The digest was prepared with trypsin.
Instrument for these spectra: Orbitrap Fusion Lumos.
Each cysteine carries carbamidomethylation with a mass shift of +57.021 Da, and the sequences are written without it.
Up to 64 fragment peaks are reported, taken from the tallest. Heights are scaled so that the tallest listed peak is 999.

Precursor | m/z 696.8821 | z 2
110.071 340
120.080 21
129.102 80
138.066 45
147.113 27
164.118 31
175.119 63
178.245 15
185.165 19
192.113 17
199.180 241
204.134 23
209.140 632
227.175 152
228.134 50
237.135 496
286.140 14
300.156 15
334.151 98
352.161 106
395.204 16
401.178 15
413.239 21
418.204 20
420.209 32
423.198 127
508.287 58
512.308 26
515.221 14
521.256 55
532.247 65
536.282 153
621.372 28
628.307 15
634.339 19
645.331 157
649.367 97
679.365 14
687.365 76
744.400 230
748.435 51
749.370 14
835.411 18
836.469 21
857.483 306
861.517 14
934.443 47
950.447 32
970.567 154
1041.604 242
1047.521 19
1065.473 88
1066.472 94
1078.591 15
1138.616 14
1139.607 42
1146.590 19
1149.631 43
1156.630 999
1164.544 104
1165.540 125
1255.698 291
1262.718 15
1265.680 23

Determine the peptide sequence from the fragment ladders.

The precursor appears at m/z 696.8821 with charge 2+; its neutral mass is 1391.750 Da.

For the y series, read from the C-terminus and start from water plus a proton (19.018):
y1 175.119: +156.101 = R
y3 418.204: +243.085 = a gap consistent with D + Q, or E + N, or G + W
y4 532.247: +114.043 = N
y5 645.331: +113.084 = L/I
y6 744.400: +99.069 = V
y7 857.483: +113.083 = L/I
y8 970.567: +113.084 = L/I
y9 1041.604: +71.037 = A
y10 1156.630: +115.026 = D
y11 1255.698: +99.068 = V
Taking the last y ion from MH+ leaves 137.06 = H

b ions read from the N-terminal end; the starting point is a proton (1.007):
b2 237.135: +236.128 = a gap consistent with H + V
b3 352.161: +115.026 = D
b4 423.198: +71.037 = A
b5 536.282: +113.084 = L/I
b6 649.367: +113.085 = L/I
b7 748.435: +99.068 = V
b8 861.517: +113.082 = L/I

These steps get as far as HVDALLVLN[gap 243.085]R, leaving the gaps open. Leu and Ile weigh the same, so both are written L.

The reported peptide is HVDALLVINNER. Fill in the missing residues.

NE accounts for the 243.085 gap (calc. 243.086).
Total: 1391.752 Da calculated, 1391.750 Da from the precursor.

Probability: 0.99
Peak annotations: immonium H 110.071; y1 175.119; int. LL-CO 199.180; a2 209.140; int. LL 227.175; int. IN 228.134; b2 237.135; int. VDA 286.140; int. DAL 300.156; b3-H2O 334.151; b3 352.161; a4 395.204; y3-NH3 401.178; int. DALL 413.239; y3 418.204; b4 423.198; a5 508.287; y4-NH3 515.221; y4 532.247; b5 536.282; a6 621.372; y5-NH3 628.307; y5 645.331; b6 649.367; y6 744.400; b7 748.435; y7 857.483; b8 861.517; y8 970.567; y9 1041.604; y10-H2O 1138.616; y10-NH3 1139.607; y10 1156.630; y11 1255.698